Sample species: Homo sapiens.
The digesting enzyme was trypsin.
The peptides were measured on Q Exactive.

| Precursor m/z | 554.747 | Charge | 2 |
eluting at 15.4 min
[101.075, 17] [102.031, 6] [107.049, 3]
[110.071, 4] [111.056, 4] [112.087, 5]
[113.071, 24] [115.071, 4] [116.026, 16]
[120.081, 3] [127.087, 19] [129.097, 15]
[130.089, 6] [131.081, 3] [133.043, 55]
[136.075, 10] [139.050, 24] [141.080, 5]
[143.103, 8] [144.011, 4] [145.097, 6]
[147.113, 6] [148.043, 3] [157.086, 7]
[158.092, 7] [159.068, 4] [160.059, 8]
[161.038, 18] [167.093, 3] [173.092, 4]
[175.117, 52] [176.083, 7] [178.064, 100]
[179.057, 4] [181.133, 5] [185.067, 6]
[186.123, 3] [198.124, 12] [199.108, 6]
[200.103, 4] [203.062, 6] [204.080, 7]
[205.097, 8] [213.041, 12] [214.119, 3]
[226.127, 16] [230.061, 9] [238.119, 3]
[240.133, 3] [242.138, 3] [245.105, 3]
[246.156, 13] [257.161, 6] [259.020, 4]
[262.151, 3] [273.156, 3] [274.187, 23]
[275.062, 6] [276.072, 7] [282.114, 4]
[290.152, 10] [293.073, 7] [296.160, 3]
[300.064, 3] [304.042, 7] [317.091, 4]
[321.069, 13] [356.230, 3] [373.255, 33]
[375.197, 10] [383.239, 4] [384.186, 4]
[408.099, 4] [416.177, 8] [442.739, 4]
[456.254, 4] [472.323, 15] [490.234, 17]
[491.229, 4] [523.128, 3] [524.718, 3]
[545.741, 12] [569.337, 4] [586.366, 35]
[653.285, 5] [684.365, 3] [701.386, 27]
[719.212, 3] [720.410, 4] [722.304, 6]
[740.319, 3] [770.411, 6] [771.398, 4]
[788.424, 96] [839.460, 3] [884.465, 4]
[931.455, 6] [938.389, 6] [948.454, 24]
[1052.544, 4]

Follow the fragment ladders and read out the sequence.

With a charge of 2+, the precursor at m/z 554.747 amounts to 1107.479 Da as a neutral molecule.

y fragments, read from the C-terminus, starting with one water and one proton (19.018):
y1 175.117: +156.099 = R
y2 274.187: +99.070 = V
y3 373.255: +99.068 = V
y4 472.323: +99.068 = V
y5 586.366: +114.043 = N
y6 701.386: +115.020 = D
y7 788.424: +87.038 = S
y8 948.454: +160.030 = C(+57.02)
Last y ion to MH+: 160.03 = C(+57.02)

Series: b; read from: N-terminus; start: a proton (1.007):
b2 321.069: +320.062 = a gap consistent with C(+57.02) + C(+57.02)
b3 408.099: +87.030 = S
b4 523.128: +115.029 = D

This spectrum was matched to C[+57.0215]C[+57.0215]SDNVVVR, which has a computed mass of 1107.480 Da.

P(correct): 99%
Assigned peaks:
175.117	y1
274.187	y2
373.255	y3
472.323	y4
586.366	y5
701.386	y6
788.424	y7
948.454	y8
321.069	b2
408.099	b3
523.128	b4
158.092	y1-NH3
257.161	y2-NH3
356.230	y3-NH3
569.337	y5-NH3
684.365	y6-NH3
770.411	y7-H2O
771.398	y7-NH3
719.212	b6-NH3
133.043	a1
293.073	a2
545.741	precursor-H2O^2
186.123	int. NV-CO
214.119	int. NV
416.177	int. SDNV
112.087	imm(R-NH3)